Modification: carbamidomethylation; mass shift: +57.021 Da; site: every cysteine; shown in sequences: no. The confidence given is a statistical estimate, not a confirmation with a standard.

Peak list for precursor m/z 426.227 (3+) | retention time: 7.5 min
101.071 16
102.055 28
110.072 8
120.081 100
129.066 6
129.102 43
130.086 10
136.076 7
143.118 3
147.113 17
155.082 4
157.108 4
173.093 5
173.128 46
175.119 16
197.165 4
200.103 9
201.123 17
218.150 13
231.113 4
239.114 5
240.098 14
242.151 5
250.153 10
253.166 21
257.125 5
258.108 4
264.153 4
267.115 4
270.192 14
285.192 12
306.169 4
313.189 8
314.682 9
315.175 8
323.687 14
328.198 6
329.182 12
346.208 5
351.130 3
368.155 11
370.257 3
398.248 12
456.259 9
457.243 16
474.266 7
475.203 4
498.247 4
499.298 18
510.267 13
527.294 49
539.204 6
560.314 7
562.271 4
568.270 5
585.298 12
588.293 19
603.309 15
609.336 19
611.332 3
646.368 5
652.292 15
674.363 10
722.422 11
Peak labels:
| m/z | ion |
|---|---|
| 147.11 | y1 |
| 218.15 | y2 |
| 346.21 | y3 |
| 474.27 | y4 |
| 603.31 | y5 |
| 270.19 | b2 |
| 398.25 | b3 |
| 527.29 | b4 |
| 264.15 | b4++ |
| 674.36 | b5 |
| 129.10 | y1-H2O |
| 130.09 | y1-NH3 |
| 201.12 | y2-NH3 |
| 328.20 | y3-H2O |
| 329.18 | y3-NH3 |
| 456.26 | y4-H2O |
| 457.24 | y4-NH3 |
| 585.30 | y5-H2O |
| 253.17 | b2-NH3 |
| 510.27 | b4-NH3 |
| 370.26 | a3 |
| 499.30 | a4 |
| 646.37 | a5 |
| 200.10 | internal-QA |
| 240.10 | internal-QE-H2O |
| 257.13 | internal-QQ |
| 258.11 | internal-QE |
| 101.07 | Imm-Q |
| 102.06 | Imm-E |
| 120.08 | Imm-F |
Suggested sequence: LRQEFEQQAK (near certain, 99%)
Chemical formula: C55H89N17O18
Calculated mass: 1275.6571 Da
Explained intensity: 63%
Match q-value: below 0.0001
From protein: Dynein regulatory complex subunit 4 (DRC4, Q7XJ96)
Neutral mass: 1275.659 Da

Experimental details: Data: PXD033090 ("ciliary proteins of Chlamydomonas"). In terms of species, the sample is from Chlamydomonas reinhardtii. Sample conditions: strain: 21gr (CC-1690, mt+); genotype: wild type; material: cilia. The protease here was trypsin. Mass spectrometer Q Exactive HF, fragmentation HCD.